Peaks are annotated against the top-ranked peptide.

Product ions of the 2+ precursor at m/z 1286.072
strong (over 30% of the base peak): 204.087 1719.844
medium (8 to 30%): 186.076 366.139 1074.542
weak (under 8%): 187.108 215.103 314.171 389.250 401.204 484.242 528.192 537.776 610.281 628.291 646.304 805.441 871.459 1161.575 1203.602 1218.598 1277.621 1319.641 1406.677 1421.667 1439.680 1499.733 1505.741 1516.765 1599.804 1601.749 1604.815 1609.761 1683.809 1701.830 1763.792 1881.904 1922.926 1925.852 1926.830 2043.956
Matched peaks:
389.25  y3 +TIR
871.46  y8
1203.60  y12
215.10  b2 +DV
314.17  b3 +V
401.20  b4 +S
646.30  b7 +TGS
484.24  b5-H2O
628.29  b7-H2O
187.11  a2
186.08  HexNAc-H2O
204.09  HexNAc
366.14  HexHexNAc
528.19  Hex2HexNAc
1516.77  Y0
1719.84  Y1
1922.93  Y2
Candidate: DVVSTGSPGDN(+1054.37)VTIR [90%]
Calculated mass: 2570.1229 Da; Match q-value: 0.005; Precursor neutral mass: 2570.129 Da; Residues the ladder does not order: D1-V2, T5-S7, P8-V12, T13-R15

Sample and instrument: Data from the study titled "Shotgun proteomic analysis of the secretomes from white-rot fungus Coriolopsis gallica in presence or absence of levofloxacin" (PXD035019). The sample comes from Coriolopsis gallica. Sample details: strain: CLBE55 (BRFM 3473); material: culture supernatant (secretome); medium: M7 medium with 300 µM CuSO4. The protease used was trypsin. Instrument used: Q Exactive HF.